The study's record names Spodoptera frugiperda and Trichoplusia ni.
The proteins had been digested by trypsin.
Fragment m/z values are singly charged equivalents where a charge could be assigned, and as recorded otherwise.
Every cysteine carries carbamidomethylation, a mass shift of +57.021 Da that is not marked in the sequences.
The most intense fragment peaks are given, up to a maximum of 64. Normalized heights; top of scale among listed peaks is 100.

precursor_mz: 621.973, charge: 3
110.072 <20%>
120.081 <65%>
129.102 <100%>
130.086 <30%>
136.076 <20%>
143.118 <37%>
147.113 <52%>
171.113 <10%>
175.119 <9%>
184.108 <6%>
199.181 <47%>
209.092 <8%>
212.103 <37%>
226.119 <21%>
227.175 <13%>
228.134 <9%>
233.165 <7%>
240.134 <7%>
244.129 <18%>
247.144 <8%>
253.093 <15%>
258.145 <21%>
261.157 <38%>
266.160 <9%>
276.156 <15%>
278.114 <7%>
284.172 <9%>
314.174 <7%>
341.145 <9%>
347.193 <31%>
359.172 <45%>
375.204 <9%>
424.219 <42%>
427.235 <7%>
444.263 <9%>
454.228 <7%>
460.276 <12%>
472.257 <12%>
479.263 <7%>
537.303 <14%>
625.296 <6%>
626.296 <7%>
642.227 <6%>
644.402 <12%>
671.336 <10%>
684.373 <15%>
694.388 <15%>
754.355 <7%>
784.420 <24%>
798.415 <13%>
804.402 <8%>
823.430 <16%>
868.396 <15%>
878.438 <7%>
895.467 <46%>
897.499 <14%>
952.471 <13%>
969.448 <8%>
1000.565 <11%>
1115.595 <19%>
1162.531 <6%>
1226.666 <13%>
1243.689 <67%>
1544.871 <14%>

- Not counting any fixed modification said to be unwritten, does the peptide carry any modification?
  Yes, list oxidation on M5.

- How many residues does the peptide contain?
  Length: 15 residues.

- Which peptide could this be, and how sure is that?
    LLDHM[Oxidation]QNTPNFIYNK [very strong, 99%]

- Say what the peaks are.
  {"y1-H2O": 129.102, "Imm-F": 120.081, "y1": 147.113, "a2": 199.181, "y7": 895.467, "int(PNF)": 359.172, "y3": 424.219, "y2": 261.157, "int(PN)": 212.103, "y1-NH3": 130.086, "Imm-H": 110.072, "Imm-Y": 136.076, "y2-NH3": 244.129, "y5": 684.373, "int(DH)": 253.093, "b7": 868.396, "y4": 537.303, "y6": 798.415, "b2": 227.175, "int(PNFI)": 472.257, "int(NFI)": 375.204, "b7-CH4SO": 804.402, "b8": 969.448, "b5": 626.296, "y7-NH3": 878.438, "int(YN)": 278.114, "b4": 479.263, "b6": 754.355, "b4++": 240.134, "b10-H2O": 1162.531, "int(PN-CO)": 184.108}

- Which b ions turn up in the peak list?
  b2, b4, b5, b6, b7 and b8.

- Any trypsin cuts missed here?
  The peptide contains none.

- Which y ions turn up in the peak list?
  y1, y2, y3, y4, y5, y6 and y7.